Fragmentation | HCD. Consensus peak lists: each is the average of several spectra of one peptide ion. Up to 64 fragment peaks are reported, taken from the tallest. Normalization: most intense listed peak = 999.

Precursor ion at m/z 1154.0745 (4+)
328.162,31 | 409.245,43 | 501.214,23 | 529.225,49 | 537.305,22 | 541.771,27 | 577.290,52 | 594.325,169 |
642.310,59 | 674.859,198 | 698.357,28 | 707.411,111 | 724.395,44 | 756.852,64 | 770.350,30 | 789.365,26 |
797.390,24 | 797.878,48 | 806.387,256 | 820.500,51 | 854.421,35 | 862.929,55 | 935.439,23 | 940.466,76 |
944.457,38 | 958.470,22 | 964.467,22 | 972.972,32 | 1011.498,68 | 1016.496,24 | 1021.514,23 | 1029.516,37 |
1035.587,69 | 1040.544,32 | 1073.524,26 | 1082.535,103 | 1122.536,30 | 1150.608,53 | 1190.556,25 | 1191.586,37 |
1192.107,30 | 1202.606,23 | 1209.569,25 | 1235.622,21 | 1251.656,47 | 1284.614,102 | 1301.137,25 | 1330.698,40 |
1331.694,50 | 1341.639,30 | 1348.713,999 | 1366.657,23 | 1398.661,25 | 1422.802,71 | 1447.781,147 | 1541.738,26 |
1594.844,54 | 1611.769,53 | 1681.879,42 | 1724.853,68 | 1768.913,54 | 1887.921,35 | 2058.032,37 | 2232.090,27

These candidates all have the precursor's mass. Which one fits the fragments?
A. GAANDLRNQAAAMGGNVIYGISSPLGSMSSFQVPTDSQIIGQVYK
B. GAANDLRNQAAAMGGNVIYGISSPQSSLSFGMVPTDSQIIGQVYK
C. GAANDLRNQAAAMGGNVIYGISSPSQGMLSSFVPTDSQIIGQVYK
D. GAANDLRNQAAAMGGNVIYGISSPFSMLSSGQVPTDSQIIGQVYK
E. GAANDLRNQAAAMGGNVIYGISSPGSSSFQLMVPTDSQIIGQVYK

It is C, GAANDLRNQAAAMGGNVIYGISSPSQGMLSSFVPTDSQIIGQVYK.

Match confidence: confident, 99%
Peak assignments: y3 = 409.245, y4 = 537.305, y5 = 594.325, y6 = 707.411, y7 = 820.500, y9 = 1035.587, y10 = 1150.608, y11 = 1251.656, y12 = 1348.713, y12²⁺ = 674.859, y13 = 1447.781, y13²⁺ = 724.395, y14 = 1594.844, y15 = 1681.879, y16 = 1768.913, b7 = 698.357, b9 = 940.466, b10 = 1011.498, b11 = 1082.535, b11²⁺ = 541.771, b12²⁺ = 577.290, b13 = 1284.614, b14 = 1341.639, b15 = 1398.661, b16²⁺ = 756.852, b17 = 1611.769, b17²⁺ = 806.387, b18 = 1724.853, b18²⁺ = 862.929, b19 = 1887.921, b19²⁺ = 944.457, b20²⁺ = 972.972, b21 = 2058.032, b21²⁺ = 1029.516, b23 = 2232.090, b27²⁺ = 1301.137, b28²⁺ = 1366.657, y12-H2O = 1330.698, y12-NH3 = 1331.694, b17-H2O²⁺ = 797.390, b17-NH3²⁺ = 797.878, b18-NH3²⁺ = 854.421, b20-NH3²⁺ = 964.467, int GGNV = 328.162, int PSQGM = 501.214, int PTDSQ = 529.225, int PTDSQI = 642.310